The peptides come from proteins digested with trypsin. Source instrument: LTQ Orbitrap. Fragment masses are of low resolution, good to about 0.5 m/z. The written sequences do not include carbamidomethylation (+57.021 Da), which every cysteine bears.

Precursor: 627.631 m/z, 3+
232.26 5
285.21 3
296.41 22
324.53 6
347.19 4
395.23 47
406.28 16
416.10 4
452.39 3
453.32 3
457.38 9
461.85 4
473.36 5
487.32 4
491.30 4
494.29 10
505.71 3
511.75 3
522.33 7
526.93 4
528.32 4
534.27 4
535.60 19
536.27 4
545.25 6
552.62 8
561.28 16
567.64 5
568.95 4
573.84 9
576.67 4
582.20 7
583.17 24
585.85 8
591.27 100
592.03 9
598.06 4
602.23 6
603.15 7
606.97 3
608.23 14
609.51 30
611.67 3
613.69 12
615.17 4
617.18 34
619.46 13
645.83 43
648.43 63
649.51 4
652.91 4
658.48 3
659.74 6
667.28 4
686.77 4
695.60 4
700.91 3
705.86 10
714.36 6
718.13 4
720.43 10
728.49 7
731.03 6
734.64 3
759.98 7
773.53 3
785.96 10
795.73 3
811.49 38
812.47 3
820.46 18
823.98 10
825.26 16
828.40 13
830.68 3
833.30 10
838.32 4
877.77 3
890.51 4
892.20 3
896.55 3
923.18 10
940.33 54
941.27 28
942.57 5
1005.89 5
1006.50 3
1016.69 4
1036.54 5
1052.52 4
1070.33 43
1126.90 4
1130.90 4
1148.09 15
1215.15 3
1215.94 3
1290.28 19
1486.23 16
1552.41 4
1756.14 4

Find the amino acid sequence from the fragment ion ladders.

The precursor, m/z 627.631 with charge state 3+, has neutral mass 1879.871 Da.

Reading the y ions from the C-terminus, with water plus a proton (19.018) as the start:
y2 232.26: +213.24 = a gap, perhaps G + R, or N + V
y3 395.23: +162.97 = Y
y4 494.29: +99.06 = V
y5 591.27: +96.98 = P
y6 648.43: +57.16 = G
y7 811.49: +163.06 = Y
y8 940.33: +128.84 = E
Between the last y ion and the whole peptide (MH+): 940.55 = unidentified residues

b fragments, read from the N-terminus, starting with one proton (1.007):
b ion 285.21: +284.20 = a gap, perhaps F + H, or H + M(+15.99), or K/Q + R
b ion 528.32: +243.11 = a gap, perhaps D + K/Q, or E + N, or G + W, or R + S
b ion 714.36: +186.04 = a gap, perhaps W, or A + D, or E + G, or S + V
b ion 828.40: +114.04 = perhaps N, or G + G
b ion 1070.33: +241.93 = a gap, perhaps E + L/I, or K/Q + N
b ion 1290.28: +219.95 = a gap, perhaps G + Y

The complement of y 940.33 lies 113.16 from b 828.40: L/I

Reading, N- to C-terminus: [gap 284.20][gap 243.11][gap 186.04][gap 114.04]LEYGPVY[gap 213.24] (unresolved stretches are given as masses). I and L are not distinguished.

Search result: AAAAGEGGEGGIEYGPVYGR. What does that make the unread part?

284.20 = AAAA (calculated 284.148)
243.11 = GEG (calculated 243.086)
186.04 = GE (calculated 186.064)
114.04 = GG (calculated 114.043)
213.24 = GR (calculated 213.123)
Calculated mass 1879.870 Da; observed 1879.871 Da.

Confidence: almost certain, 99%
Matched peaks: 232.26 -> y2, 285.21 -> b4, 296.41 -> y5++, 395.23 -> y3, 494.29 -> y4, 528.32 -> b7, 535.60 -> b13++, 591.27 -> y5, 608.23 -> b14-H2O++, 617.18 -> b14++, 645.83 -> b15++, 648.43 -> y6, 649.51 -> y6 13C, 705.86 -> y14++, 714.36 -> b9, 811.49 -> y7, 812.47 -> y7 13C, 825.26 -> b18++ or y17-H2O++, 828.40 -> b11, 940.33 -> y8, 1070.33 -> b13, 1290.28 -> b15